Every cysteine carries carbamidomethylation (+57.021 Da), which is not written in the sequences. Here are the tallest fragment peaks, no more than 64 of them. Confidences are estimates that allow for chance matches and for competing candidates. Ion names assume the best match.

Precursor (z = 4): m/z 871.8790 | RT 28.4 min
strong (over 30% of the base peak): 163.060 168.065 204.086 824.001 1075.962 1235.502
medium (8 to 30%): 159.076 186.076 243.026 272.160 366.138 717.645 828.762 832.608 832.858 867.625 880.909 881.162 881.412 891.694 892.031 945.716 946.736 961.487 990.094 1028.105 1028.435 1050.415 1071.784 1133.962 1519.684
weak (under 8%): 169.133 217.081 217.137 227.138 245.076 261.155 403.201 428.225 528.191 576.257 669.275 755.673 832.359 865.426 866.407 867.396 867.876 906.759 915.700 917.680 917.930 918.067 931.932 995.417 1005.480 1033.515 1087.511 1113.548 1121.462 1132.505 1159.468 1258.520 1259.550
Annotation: 261.155 is y3 +GGK, 576.257 is y6 +EGE, 1050.415 is y10, 1121.462 is y11 +A, 1258.520 is y12 +H, 1075.962 is y21 2+, 717.645 is y21 3+, 1132.505 is y22 2+ +I, 1028.105 is y30 3+, 1071.784 is y31 3+ +M, 832.359 is y32 4+ +L, 159.076 is b2 +SA, 272.160 is b3 +L, 403.201 is b4 +M, 867.625 is precursor-NH3 4+, 832.608 is y32 4+ 13C, 832.858 is y32 4+ 13C2, 867.876 is precursor-NH3 4+ 13C, 1028.435 is y30 3+ 13C
Matches:
1. SALMDESEDSGVIPGSHSENALHASEEEEGEGGK, 90%
Molecular formula: C140H218N40O62S
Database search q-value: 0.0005
Observed mass: 3483.487 Da

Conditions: Digestion: trypsin. For these spectra the fragmentation method was HCD.